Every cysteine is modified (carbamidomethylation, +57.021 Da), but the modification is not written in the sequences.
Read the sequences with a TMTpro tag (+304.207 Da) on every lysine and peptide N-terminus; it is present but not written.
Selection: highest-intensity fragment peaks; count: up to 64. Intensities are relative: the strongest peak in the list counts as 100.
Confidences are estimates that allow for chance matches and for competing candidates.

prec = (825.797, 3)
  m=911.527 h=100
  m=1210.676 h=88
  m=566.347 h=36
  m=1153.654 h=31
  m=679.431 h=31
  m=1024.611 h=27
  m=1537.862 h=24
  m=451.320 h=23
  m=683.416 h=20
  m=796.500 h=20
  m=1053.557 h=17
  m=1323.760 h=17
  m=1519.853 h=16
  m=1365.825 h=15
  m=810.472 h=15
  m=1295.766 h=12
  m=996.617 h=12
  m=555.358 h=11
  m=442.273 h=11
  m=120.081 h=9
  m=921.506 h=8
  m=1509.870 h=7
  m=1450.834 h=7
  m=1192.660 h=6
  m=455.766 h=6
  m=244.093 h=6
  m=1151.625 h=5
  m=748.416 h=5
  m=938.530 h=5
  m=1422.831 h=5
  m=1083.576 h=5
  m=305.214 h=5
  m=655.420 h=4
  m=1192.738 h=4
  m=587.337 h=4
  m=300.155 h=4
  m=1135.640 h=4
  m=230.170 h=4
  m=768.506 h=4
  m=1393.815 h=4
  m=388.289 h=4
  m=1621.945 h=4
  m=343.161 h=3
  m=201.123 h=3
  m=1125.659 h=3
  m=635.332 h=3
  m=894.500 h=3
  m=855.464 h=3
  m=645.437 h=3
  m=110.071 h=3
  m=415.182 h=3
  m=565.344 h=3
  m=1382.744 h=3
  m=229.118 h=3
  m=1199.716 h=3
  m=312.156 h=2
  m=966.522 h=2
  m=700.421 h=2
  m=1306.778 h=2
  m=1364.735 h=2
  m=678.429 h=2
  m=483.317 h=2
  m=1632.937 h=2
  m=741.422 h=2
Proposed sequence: HLQIDIEGLVDQMIDK (very strong, 99%)
PTMs: only the fixed ones; Theoretical neutral mass: 2474.3700 Da; Cleavages seen: 15 of 15; Observed mass: 2474.369 Da
Identified fragments:
| m/z | ion |
|---|---|
| 451.32 | y1 |
| 566.35 | y2 |
| 679.43 | y3 |
| 810.47 | y4 |
| 938.53 | y5 |
| 1053.56 | y6 |
| 442.27 | b1 |
| 555.36 | b2 |
| 683.42 | b3 |
| 796.50 | b4 |
| 911.53 | b5 |
| 1024.61 | b6 |
| 1153.65 | b7 |
| 1210.68 | b8 |
| 1323.76 | b9 |
| 1422.83 | b10 |
| 1537.86 | b11 |
| 921.51 | y5-NH3 |
| 894.50 | b5-NH3 |
| 1135.64 | b7-H2O |
| 1192.66 | b8-H2O |
| 1519.85 | b11-H2O |
| 655.42 | a3 |
| 768.51 | a4 |
| 996.62 | a6 |
| 1125.66 | a7 |
| 1295.77 | a9 |
| 201.12 | int. ID-CO |
| 229.12 | int. ID |
| 244.09 | int. DQ |
| 300.16 | int. IEG |
| 343.16 | int. VDQ |
| 415.18 | int. DIEG |
| 110.07 | immonium H |
| 305.21 | cleaved tag |

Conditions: The sample was obtained from Rattus norvegicus. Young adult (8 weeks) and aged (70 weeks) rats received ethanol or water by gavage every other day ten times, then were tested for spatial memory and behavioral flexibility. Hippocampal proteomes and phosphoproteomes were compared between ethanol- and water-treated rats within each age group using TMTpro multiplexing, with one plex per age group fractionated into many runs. Experimental condition: material: hippocampus; time: young adult (8 weeks old at start); tmt mix: ethanol gavage and water gavage rats; fraction: 5. Proteins were digested with trypsin. Mass spectrometer used: Q Exactive HF.